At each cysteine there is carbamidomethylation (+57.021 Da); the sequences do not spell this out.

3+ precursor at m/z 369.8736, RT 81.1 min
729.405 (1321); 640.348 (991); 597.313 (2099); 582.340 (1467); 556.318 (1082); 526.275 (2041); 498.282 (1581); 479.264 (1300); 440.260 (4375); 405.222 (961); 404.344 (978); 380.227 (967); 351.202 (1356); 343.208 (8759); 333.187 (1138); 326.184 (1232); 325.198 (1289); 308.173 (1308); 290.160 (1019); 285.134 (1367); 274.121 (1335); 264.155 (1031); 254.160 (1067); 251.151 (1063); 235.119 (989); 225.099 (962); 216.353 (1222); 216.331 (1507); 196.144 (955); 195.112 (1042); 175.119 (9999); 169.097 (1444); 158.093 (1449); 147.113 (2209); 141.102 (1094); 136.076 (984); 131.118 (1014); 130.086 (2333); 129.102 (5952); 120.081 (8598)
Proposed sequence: AGIHFAAPPAR
Match confidence: 99%
Mass error: +0.4 ppm | Cleavages seen: 6 of 10 | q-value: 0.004 | Neutral mass: 1106.599 Da
Peak assignments:
729.405 (1321) = y7; 640.348 (991) = ?; 597.313 (2099) = b6; 582.340 (1467) = ?; 556.318 (1082) = ?; 526.275 (2041) = b5; 498.282 (1581) = a5; 479.264 (1300) = ?; 440.260 (4375) = y4; 405.222 (961) = ?; 404.344 (978) = ?; 380.227 (967) = ?; 351.202 (1356) = ?; 343.208 (8759) = y3; 333.187 (1138) = ?; 326.184 (1232) = y3-17; 325.198 (1289) = y3-18; 308.173 (1308) = internal-GIH; 290.160 (1019) = ?; 285.134 (1367) = internal-HF; 274.121 (1335) = ?; 264.155 (1031) = ?; 254.160 (1067) = ?; 251.151 (1063) = internal-IH; 235.119 (989) = ?; 225.099 (962) = ?; 216.353 (1222) = ?; 216.331 (1507) = ?; 196.144 (955) = ?; 195.112 (1042) = internal-PP; 175.119 (9999) = y1; 169.097 (1444) = internal-AP; 158.093 (1449) = y1-17; 147.113 (2209) = ?; 141.102 (1094) = internal-AP-28; 136.076 (984) = ?; 131.118 (1014) = ?; 130.086 (2333) = ?; 129.102 (5952) = ?; 120.081 (8598) = imm(F)

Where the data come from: Digested with trypsin. The peptides were measured on Q Exactive HF.